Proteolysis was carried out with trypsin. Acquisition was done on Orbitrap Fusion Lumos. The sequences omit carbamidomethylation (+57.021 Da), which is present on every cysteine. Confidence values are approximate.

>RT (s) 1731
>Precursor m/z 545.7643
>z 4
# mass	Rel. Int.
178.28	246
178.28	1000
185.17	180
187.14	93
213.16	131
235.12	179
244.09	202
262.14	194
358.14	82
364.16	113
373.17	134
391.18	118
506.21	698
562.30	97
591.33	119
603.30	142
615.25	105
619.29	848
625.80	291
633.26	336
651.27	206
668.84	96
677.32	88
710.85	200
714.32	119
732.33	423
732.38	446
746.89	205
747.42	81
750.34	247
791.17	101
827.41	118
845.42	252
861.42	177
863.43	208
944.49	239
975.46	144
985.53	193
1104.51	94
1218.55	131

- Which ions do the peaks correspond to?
  262.14 -> y2 | 391.18 -> y3 | 506.21 -> y4 | 619.29 -> y5 | 732.38 -> y6 | 861.42 -> y7 | 975.46 -> y8 | 1104.51 -> y9 | 1218.55 -> y10 | 235.12 -> b2 | 364.16 -> b3 | 651.27 -> b6 | 750.34 -> b7 | 863.43 -> b8 | 603.30 -> b11(2+) | 373.17 -> y3-H2O | 633.26 -> b6-H2O | 732.33 -> b7-H2O | 845.42 -> b8-H2O | 944.49 -> b9-H2O | 185.17 -> internal VL-CO | 213.16 -> internal VL | 244.09 -> internal NE | 358.14 -> internal NEN

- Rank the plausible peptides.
    HPETGEVLVNENELIDEDK | 99%